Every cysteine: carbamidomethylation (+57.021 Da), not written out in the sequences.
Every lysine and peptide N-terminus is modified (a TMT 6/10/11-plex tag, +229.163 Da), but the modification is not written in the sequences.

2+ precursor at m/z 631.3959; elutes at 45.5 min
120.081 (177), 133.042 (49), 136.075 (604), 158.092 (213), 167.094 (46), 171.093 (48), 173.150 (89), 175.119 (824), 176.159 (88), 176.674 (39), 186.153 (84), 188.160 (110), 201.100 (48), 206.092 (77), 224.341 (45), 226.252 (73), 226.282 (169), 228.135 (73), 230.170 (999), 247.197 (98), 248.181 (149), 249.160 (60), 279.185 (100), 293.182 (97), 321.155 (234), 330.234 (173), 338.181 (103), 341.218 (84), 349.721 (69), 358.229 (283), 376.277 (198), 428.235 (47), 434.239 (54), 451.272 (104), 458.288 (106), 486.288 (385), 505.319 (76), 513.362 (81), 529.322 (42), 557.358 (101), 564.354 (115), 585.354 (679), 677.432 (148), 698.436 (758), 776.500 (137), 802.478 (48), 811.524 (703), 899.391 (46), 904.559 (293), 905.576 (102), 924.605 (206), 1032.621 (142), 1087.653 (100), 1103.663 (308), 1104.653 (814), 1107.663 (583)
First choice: QQVLLLYR [confident]
Mods: only the fixed ones; Formula: C56[13C]4H101N14[15N]O14; Calculated monoisotopic mass: 1260.7757 Da; Precursor error: +1.2 ppm; Cleavages seen: 7 of 7; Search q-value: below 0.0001; Observed mass: 1260.777 Da; Residues whose order the peaks leave open: none
Interpreted peaks:
ion	m/z
y(1)	175.119
y(2)	338.181
y(3)	451.272
y(4)	564.354
y(5)	677.432
y(6)	776.500
y(7)	904.559
b(1)	358.229
b(2)	486.288
b(3)	585.354
b(4)	698.436
b(5)	811.524
b(6)	924.605
y(1)-17	158.092
y(2)-17	321.155
y(3)-17	434.239
a(1)	330.234
a(2)	458.288
a(3)	557.358
QV internal	228.135
QVL internal	341.218
Y immonium	136.075
intact tag	230.170

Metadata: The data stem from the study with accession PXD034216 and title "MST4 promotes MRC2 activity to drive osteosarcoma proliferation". Species: Homo sapiens. Sample conditions: strain: SaOS-2; material: osteosarcoma cells; tmt mix: MST4 overexpression and empty vector control, three replicates each. The digest was prepared with trypsin. The fragmentation method was HCD, and the measurements were made on Orbitrap Fusion.